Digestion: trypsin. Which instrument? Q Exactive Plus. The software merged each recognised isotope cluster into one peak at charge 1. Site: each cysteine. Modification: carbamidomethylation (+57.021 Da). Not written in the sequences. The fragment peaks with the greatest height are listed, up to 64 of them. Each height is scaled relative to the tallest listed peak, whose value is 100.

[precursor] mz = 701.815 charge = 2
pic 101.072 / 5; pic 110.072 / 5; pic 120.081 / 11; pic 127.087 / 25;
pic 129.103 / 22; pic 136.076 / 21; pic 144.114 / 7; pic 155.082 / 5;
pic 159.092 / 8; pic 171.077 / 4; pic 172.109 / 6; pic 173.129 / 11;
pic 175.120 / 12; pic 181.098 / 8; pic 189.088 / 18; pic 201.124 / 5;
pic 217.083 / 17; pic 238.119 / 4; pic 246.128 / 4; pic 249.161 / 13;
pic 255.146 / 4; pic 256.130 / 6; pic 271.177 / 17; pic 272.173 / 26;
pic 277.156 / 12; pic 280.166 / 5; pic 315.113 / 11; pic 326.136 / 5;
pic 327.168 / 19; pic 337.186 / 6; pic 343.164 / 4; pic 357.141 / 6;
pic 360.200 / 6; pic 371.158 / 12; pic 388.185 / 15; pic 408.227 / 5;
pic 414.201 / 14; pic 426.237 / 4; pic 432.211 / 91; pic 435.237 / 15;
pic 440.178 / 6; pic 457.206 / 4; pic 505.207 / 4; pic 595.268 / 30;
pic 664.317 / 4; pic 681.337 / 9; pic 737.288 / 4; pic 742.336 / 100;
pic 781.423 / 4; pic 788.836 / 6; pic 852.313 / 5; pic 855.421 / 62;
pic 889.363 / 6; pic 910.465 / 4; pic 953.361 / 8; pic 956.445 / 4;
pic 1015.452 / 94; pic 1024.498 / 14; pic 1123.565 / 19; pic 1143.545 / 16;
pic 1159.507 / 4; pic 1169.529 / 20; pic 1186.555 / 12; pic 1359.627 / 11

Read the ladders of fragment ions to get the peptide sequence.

In neutral form, the 2+ precursor at m/z 701.815 has a mass of 1401.615 Da.

The y series is read from the C-terminus and starts from water plus a proton (19.018):
y1 175.120: +156.102 = R
y2 272.173: +97.053 = P
y3 435.237: +163.064 = Y
y4 595.268: +160.031 = C(+57.02)
y5 742.336: +147.068 = F
y6 855.421: +113.085 = L/I
y7 1015.452: +160.031 = C(+57.02)
y8 1186.555: +171.103 = K(+43.01)
Last y ion to whole peptide (MH+): 216.07 = a gap that fits D + T, or E + S (order open)

b ions read from the N-terminal end; the starting point is a proton (1.007):
b2 217.083: +216.076 = a gap that fits D + T, or E + S (order open)
b3 388.185: +171.102 = K(+43.01)

These steps get as far as <gap 216.076>K(carb)CLFCYPR, leaving the gaps open. I and L are not distinguished.

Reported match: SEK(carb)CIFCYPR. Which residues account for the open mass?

216.076: SE, 216.075 by calculation
Its calculated mass is 1401.617 Da, and the precursor gives 1401.615.

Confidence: high
Ion assignments:
175.120: y1 +R
272.173: y2 +P
435.237: y3 +Y
595.268: y4 +C
742.336: y5 +F
855.421: y6 +I
1015.452: y7 +C
1186.555: y8 +K(carb)
217.083: b2 +SE
388.185: b3 +K(carb)
255.146: y2-NH3
1169.529: y8-NH3
371.158: b3-NH3
189.088: a2
120.081: imm. F
136.076: imm. Y